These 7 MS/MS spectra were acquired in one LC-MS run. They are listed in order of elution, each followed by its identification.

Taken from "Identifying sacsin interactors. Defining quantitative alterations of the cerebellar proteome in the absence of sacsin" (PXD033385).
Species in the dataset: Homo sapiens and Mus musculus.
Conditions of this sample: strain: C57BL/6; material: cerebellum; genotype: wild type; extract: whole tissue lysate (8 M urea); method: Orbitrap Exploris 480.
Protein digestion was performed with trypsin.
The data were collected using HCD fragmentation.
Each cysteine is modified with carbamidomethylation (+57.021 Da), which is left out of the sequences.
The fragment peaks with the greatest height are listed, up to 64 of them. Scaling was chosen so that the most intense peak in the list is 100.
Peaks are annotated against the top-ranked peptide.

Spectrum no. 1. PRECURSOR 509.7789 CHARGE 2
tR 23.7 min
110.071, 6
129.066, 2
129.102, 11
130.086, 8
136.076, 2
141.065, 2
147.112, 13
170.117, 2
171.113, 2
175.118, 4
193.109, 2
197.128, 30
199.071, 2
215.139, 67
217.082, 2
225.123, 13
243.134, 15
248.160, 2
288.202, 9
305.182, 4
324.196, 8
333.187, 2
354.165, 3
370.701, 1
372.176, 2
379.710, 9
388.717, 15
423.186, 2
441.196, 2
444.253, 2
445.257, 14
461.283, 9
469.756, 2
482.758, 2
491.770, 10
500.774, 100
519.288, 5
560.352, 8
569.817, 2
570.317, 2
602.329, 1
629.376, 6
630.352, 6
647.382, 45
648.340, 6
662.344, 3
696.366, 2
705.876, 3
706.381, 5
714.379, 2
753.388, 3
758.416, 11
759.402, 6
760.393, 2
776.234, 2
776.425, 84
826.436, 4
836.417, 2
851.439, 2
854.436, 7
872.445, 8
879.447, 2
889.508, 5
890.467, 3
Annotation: 147.112 = y1 +K; 519.288 = y4 +SRE; 647.382 = y5 +K; 324.196 = y5++; 776.425 = y6 +E; 388.717 = y6++; 889.508 = y7 +L; 445.257 = y7++; 243.134 = b2 +EL; 372.176 = b3 +E; 872.445 = b7; 129.102 = y1-H2O; 130.086 = y1-NH3; 629.376 = y5-H2O; 630.352 = y5-NH3; 758.416 = y6-H2O; 759.402 = y6-NH3; 379.710 = y6-H2O++; 225.123 = b2-H2O; 354.165 = b3-H2O; 854.436 = b7-H2O; 215.139 = a2; 500.774 = parent-H2O++
First choice: ELEKSREK
How sure: secure
Mass error: -2.2 ppm
Order taken from the database: S5-E7

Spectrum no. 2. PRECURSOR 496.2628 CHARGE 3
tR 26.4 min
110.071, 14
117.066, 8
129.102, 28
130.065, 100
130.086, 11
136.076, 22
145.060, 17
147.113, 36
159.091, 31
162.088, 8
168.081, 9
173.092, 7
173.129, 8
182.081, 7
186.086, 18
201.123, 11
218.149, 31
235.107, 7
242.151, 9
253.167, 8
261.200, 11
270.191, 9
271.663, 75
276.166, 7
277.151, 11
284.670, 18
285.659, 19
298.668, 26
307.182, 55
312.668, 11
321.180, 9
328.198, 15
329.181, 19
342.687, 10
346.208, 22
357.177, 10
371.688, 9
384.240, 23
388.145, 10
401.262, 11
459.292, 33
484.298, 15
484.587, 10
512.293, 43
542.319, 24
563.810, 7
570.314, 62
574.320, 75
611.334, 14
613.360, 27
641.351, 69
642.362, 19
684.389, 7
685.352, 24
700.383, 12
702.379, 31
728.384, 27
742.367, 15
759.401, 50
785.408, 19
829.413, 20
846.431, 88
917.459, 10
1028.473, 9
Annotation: 147.113 = y1 +K; 218.149 = y2 +A; 346.208 = y3 +Q; 459.292 = y4 +L; 574.320 = y5 +D; 702.379 = y6 +Q; 759.401 = y7 +G; 846.431 = y8 +S; 917.459 = y9 +A; 270.191 = b2 +LR; 384.240 = b3 +N; 570.314 = b4 +W; 285.659 = b4++; 641.351 = b5 +A; 321.180 = b5++; 728.384 = b6 +S; 785.408 = b7 +G; 129.102 = y1-H2O; 130.086 = y1-NH3; 201.123 = y2-NH3; 328.198 = y3-H2O; 329.181 = y3-NH3; 685.352 = y6-NH3; 342.687 = y6-H2O++; 742.367 = y7-NH3; 371.688 = y7-NH3++; 829.413 = y8-NH3; 253.167 = b2-NH3; 277.151 = b4-NH3++; 312.668 = b5-NH3++; 542.319 = a4; 613.360 = a5; 117.066 = int. SG-CO; 145.060 = int. SG; 186.086 = int. GQ; 242.151 = int. LQ; 357.177 = int. QDL; 388.145 = int. SGQD; 159.091 = immonium W
First choice: LRNWASGQDLQAK
How sure: secure
Mass error: -1.5 ppm
Order taken from the database: L1-R2

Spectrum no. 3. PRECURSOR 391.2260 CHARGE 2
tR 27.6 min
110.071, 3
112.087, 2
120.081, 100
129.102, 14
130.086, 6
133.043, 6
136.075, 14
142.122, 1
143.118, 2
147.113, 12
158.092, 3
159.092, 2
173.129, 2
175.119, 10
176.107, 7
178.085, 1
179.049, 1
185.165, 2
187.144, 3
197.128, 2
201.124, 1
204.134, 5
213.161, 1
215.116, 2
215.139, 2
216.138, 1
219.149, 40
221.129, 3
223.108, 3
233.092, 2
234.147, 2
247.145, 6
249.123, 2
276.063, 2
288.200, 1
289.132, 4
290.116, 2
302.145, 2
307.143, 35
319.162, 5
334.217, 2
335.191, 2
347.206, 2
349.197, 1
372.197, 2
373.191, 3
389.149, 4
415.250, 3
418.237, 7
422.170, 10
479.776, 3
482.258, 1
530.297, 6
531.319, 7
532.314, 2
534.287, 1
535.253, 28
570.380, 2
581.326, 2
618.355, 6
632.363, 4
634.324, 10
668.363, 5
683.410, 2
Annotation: 147.113 = y1 +K; 234.147 = y2 +S; 335.191 = y3 +T; 482.258 = y4 +F; 581.326 = y5 +V; 668.363 = y6 +S; 201.124 = b2 +IS; 129.102 = y1-H2O; 130.086 = y1-NH3; 216.138 = y2-H2O; 530.297 = b5-H2O; 173.129 = a2; 120.081 = immonium F
First choice: ISVFTSK
How sure: secure
Mass error: -0.9 ppm
Order taken from the database: none

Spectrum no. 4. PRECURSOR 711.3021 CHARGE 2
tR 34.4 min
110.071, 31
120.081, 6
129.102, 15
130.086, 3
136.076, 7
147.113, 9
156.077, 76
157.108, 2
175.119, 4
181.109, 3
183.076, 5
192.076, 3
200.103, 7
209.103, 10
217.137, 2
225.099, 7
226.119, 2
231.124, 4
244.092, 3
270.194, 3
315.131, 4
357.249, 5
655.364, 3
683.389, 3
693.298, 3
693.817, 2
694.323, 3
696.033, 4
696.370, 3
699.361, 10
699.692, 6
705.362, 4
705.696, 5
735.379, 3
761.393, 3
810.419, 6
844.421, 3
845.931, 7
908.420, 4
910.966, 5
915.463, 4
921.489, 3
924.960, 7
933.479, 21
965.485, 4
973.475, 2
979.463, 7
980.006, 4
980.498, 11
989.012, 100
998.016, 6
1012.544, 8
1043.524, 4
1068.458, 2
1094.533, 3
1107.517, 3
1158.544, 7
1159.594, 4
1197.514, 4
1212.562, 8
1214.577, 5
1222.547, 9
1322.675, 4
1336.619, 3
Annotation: 147.113 = y1 +K; 1068.458 = y9; 1197.514 = y10 +E; 225.099 = b2 +SH; 129.102 = y1-H2O; 130.086 = y1-NH3; 110.071 = immonium H; 120.081 = immonium F
First choice: SHENGFMEDLDK
How sure: probable
Mass error: -2.3 ppm
Order taken from the database: S1-H2, N4-D11

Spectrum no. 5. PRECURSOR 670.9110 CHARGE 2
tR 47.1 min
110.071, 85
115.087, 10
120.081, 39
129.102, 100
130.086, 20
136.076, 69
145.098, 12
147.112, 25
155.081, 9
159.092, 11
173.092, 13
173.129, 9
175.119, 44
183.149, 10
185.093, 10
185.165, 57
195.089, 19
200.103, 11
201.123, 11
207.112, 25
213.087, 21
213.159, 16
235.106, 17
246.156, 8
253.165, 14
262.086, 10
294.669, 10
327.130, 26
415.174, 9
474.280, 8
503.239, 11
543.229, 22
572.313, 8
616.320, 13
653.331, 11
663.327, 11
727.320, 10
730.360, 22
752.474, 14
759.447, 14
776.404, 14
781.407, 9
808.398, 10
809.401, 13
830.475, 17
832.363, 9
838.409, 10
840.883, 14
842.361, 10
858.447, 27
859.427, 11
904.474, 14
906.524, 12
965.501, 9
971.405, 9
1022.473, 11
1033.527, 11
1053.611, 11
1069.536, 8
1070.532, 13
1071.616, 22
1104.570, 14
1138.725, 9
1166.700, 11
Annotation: 175.119 = y1 +R; 759.447 = y7; 1071.616 = y10 +VNV; 752.474 = b7; 1053.611 = b10 +PGF; 1166.700 = b11 +I; 474.280 = y4-H2O; 572.313 = y5-NH3; 253.165 = b2-NH3; 120.081 = immonium F
First choice: IRVNVVAPGFIR
How sure: probable
Mass error: -1.0 ppm
Order taken from the database: I1-R2, V3-V5, V6-A7, P8-F10

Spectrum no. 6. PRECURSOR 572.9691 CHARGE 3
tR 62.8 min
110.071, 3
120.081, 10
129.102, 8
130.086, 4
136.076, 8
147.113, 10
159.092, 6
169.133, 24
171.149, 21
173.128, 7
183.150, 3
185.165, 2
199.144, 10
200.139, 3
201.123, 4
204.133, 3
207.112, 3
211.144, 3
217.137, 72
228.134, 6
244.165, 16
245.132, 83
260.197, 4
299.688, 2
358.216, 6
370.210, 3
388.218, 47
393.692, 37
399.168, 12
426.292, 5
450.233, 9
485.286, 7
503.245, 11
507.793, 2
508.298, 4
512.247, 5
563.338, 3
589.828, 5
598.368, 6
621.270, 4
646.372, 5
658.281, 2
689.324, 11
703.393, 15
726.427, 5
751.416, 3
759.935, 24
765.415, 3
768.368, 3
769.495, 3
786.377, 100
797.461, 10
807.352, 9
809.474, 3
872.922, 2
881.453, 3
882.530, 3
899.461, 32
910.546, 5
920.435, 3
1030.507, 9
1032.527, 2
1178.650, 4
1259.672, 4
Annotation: 147.113 = y1 +K; 244.165 = y2 +P; 621.270 = y5 +MMD; 807.352 = y6 +W; 920.435 = y7 +I; 485.286 = b4; 598.368 = b5 +L; 299.688 = b5++; 726.427 = b6 +Q; 797.461 = b7 +A; 910.546 = b8 +I; 129.102 = y1-H2O; 130.086 = y1-NH3; 159.092 = immonium W
First choice: RINTLQAIWMMDPK
How sure: probable
Mass error: +0.2 ppm
Order taken from the database: R1-T4, M10-D12
Likely co-fragmented peptide: IMLPWDPSGK (2+, m/z 572.30): 204.133 = y2; 245.132 = b2; 358.216 = b3; 388.218 = y4; 503.245 = y5; 689.324 = y6; 786.377 = y7; 899.461 = y8; 1030.507 = y9

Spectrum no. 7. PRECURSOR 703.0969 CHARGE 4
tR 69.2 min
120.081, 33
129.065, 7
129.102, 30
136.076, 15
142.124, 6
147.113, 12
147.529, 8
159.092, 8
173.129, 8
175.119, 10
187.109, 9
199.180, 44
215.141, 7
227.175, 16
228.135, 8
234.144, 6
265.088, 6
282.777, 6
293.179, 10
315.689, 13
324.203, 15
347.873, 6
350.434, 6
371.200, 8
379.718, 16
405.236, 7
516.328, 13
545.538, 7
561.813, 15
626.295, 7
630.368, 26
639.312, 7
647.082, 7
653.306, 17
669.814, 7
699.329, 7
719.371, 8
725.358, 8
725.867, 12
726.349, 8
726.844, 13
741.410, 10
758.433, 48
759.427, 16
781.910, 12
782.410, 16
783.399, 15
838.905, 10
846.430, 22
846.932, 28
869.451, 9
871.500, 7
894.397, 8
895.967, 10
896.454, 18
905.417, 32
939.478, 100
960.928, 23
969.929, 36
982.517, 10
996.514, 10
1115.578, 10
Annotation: 147.113 = y1 +K; 626.295 = y9++; 669.814 = y10++ +S; 726.844 = y11++ +N; 905.417 = y14++ +DEL; 969.929 = y15++ +E; 516.328 = b4; 630.368 = b5 +N; 315.689 = b5++; 758.433 = b6 +Q; 379.718 = b6++; 871.500 = b7 +L; 1115.578 = b9 +ED; 129.102 = y1-H2O; 838.905 = y13-H2O++; 960.928 = y15-H2O++; 741.410 = b6-NH3; 371.200 = b6-NH3++; 120.081 = immonium F; 159.092 = immonium W
First choice: LRVFNQLEDELNSHEHELCWLK
How sure: probable
Mass error: -2.4 ppm
Order taken from the database: L1-F4, E10-L11, H14-L21